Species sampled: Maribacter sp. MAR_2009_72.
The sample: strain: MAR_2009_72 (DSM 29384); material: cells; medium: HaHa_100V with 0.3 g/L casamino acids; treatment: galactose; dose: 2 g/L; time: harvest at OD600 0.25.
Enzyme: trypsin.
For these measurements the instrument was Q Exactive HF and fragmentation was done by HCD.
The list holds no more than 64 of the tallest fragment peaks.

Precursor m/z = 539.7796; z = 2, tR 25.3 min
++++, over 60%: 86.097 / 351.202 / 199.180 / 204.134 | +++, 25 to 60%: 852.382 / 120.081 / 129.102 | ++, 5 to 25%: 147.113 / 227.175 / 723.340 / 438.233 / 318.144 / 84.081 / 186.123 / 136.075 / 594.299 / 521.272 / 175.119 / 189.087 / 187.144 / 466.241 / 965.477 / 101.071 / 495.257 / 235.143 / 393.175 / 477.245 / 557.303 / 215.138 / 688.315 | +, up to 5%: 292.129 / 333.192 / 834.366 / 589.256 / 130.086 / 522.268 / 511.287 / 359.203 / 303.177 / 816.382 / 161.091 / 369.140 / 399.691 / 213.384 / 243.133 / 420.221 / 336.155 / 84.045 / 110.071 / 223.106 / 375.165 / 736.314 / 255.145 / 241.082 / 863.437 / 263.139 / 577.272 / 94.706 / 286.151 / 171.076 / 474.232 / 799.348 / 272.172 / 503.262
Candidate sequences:
1. IIEEQYQR, probability 0.99
Mods: none
Chemical formula: C47H75N13O16
Precursor error: -0.8 ppm
Explained intensity: 44%
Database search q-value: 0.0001
Observed mass: 1077.545 Da
Fragment matches:
- 84.05: imm E-18
- 86.10: imm L/I
- 101.07: imm Q
- 136.08: imm Y
- 175.12: y_1
- 199.18: a_2
- 215.14: internal IE-28
- 227.18: b_2
- 243.13: internal IE
- 286.15: y_2-17
- 292.13: internal QY
- 303.18: y_2
- 466.24: y_3
- 474.23: y_7-18^2
- 577.27: y_4-17
- 594.30: y_4
- 723.34: y_5
- 834.37: y_6-18
- 852.38: y_6